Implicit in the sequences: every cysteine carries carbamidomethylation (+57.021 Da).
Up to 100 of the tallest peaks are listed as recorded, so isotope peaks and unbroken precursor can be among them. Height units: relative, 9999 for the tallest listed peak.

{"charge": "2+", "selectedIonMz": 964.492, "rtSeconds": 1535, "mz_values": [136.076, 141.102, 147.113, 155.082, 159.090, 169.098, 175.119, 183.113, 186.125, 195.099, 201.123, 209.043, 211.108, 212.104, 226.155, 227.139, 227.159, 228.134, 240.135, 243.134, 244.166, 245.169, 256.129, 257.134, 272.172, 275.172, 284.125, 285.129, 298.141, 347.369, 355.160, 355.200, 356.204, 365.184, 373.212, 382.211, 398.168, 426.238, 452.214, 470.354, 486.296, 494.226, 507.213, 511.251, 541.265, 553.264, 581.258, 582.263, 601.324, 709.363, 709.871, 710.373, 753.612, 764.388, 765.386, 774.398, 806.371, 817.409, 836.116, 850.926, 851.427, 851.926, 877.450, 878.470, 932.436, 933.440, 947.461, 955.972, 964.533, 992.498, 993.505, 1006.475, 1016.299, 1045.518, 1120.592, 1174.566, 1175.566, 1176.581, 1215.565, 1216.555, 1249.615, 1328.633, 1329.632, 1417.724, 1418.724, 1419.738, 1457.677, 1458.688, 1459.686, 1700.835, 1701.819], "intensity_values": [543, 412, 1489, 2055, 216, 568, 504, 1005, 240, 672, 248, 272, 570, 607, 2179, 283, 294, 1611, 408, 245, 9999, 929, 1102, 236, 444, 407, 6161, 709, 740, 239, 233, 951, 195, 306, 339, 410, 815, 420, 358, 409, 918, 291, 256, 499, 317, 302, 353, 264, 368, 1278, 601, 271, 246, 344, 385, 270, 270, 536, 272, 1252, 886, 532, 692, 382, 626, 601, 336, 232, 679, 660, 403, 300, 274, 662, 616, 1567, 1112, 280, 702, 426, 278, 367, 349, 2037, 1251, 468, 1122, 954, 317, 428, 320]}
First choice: INPGEPAEKDLYDLEPK (almost certain, 99%)
PTMs: none; Theoretical neutral mass: 1926.9575 Da; Matched intensity: 70%; Precursor neutral mass: 1926.969 Da; Order taken from the database: I1-N2, P3-G4, P6-A7, D10-L11
Fragment annotation: imm Y (136.076) | int PA-CO (141.102) | y1 (147.113) | int PG (155.082) | int PA (169.098) | b2-NH3 (211.108) | int NP (212.104) | y2-H2O (226.155) | y2-NH3 (227.139) | y2-H2O iso1 (227.159) | b2 (228.134) | int LE (243.134) | y2 (244.166) | y2 iso1 (245.169) | int PGE (284.125) | int PGE iso1 (285.129) | int EPA (298.141) | int GEPA (355.160) | y3-H2O (355.200) | y3-H2O iso1 (356.204) | b4-NH3 (365.184) | y3 (373.212) | b4 (382.211) | int NPGE (398.168) | int PAEK (426.238) | int PGEPA (452.214) | y4 (486.296) | b5-NH3 (494.226) | int DLYD (507.213) | b5 (511.251) | int PAEKD (541.265) | int PGEPAE (581.258) | int PGEPAE iso1 (582.263) | y5 (601.324) | y12^2 (709.363) | y12^2 iso1 (709.871) | y12^2 iso2 (710.373) | y6 (764.388) | y13-NH3^2 (765.386) | y15^2 (850.926) | y15^2 iso1 (851.427) | y15^2 iso2 (851.926) | parent-NH3^2 (955.972) | y8 (992.498) | y8 iso1 (993.505) | y9 (1120.592) | y10 (1249.615) | y12 (1417.724) | y12 iso1 (1418.724) | y12 iso2 (1419.738) | y15 (1700.835)

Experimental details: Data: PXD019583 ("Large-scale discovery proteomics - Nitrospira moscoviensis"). organism=Nitrospira moscoviensis. Recorded for this sample: strain: M-1; genome: NZ_CP011801.1; material: cells; medium: NOB mineral salts medium with nitrite; setting: membrane bioreactor, steady state; extract: membrane protein fraction (DDM solubilised). Digestion of the proteins employed trypsin. Measured on Q Exactive.